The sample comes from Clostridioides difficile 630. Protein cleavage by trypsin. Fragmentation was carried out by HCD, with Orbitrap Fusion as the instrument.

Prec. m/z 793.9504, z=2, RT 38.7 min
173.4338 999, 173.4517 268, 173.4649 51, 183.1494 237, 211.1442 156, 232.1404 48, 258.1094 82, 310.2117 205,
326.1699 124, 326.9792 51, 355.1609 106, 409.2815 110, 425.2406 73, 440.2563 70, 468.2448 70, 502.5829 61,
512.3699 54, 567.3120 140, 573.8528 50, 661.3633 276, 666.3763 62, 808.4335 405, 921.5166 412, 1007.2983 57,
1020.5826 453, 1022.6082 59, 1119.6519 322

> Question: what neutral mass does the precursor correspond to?
Multiplying (m/z − 1.00728) by 2 gives a neutral mass of 1585.886 Da.

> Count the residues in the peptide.
The peptide is 16 residues long.

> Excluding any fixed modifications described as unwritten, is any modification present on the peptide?
No, nothing to report.

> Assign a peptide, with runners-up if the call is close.
AADPIVVLFGATSIGR
Confidence: 99%

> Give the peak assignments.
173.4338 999 n/a, 173.4517 268 n/a, 173.4649 51 n/a, 183.1494 237 internal PI-CO, 211.1442 156 internal PI, 232.1404 48 y2+, 258.1094 82 b3+, 310.2117 205 internal PIV,
326.1699 124 internal DPI, 326.9792 51 n/a, 355.1609 106 b4+, 409.2815 110 internal PIVV, 425.2406 73 internal DPIV, 440.2563 70 n/a, 468.2448 70 b5+, 502.5829 61 n/a,
512.3699 54 n/a, 567.3120 140 b6+, 573.8528 50 n/a, 661.3633 276 y7+, 666.3763 62 b7+, 808.4335 405 y8+, 921.5166 412 y9+, 1007.2983 57 n/a,
1020.5826 453 y10+, 1022.6082 59 n/a, 1119.6519 322 y11+